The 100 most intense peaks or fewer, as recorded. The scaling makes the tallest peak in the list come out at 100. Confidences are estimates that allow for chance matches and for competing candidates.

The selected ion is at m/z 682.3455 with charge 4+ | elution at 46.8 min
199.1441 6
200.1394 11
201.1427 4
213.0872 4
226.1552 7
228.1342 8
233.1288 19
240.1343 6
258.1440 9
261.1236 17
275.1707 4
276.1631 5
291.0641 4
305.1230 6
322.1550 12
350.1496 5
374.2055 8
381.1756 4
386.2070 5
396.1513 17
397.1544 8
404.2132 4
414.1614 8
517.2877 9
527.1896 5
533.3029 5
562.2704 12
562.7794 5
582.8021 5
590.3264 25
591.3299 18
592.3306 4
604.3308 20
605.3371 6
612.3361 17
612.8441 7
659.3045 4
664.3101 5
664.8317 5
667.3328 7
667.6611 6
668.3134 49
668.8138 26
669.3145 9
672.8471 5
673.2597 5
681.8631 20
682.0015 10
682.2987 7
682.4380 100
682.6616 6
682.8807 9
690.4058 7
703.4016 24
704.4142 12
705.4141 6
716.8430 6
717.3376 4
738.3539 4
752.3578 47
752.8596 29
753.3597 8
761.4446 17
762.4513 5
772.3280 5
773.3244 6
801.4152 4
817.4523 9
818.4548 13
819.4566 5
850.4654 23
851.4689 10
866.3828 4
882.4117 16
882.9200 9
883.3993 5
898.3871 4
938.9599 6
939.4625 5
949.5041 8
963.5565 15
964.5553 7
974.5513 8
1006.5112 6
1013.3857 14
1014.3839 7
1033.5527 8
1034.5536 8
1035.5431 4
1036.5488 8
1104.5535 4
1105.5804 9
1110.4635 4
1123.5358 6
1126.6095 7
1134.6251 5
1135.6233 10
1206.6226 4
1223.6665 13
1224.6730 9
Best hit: (+57.02)-PKPAKQEGDDPDPAPYLFVSLEQK
Match confidence: very low
Other candidates: PKPAK(+57.02)QEGDDPDPAPYLFVSLEQK [very low]; PKPAKQE(+57.02)GDDPDPAPYLFVSLEQK [very low]; PK(+57.02)PAKQEGDDPDPAPYLFVSLEQK [very low]
Precursor neutral mass: 2725.353 Da
Peak identities under the best match:
200.1394 → internal AK
201.1427 → internal AK M+1
213.0872 → internal DP
226.1552 → internal KP
233.1288 → internal PY-CO
258.1440 → y2-NH3
261.1236 → internal PY
275.1707 → y2
374.2055 → internal PYL
381.1756 → internal PDPA
386.2070 → y3-H2O
404.2132 → y3
562.2704 → b10 2+
604.3308 → y5
605.3371 → y5 M+1
612.3361 → y10 2+
659.3045 → b12-H2O 2+
668.3134 → b12 2+
668.8138 → b12 2+ M+1
669.3145 → b12 2+ M+2
703.4016 → y6
716.8430 → b13 2+
752.3578 → b14 2+
752.8596 → b14 2+ M+1
753.3597 → b14 2+ M+2
818.4548 → b7-H2O
819.4566 → b7-H2O M+1
850.4654 → y7
851.4689 → y7 M+1
882.4117 → b16 2+
882.9200 → b16 2+ M+1
938.9599 → b17 2+
939.4625 → b17 2+ M+1
963.5565 → y8
964.5553 → y8 M+1
1123.5358 → b10
1126.6095 → y9
1206.6226 → y10-NH3
1223.6665 → y10
1224.6730 → y10 M+1

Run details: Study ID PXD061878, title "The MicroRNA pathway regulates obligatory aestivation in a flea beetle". The sample was sourced from Psylliodes chrysocephalus. Experimental condition: material: whole body, adult females (pool of 4). Peptides were generated by digestion with trypsin. These are HCD spectra acquired on Q Exactive.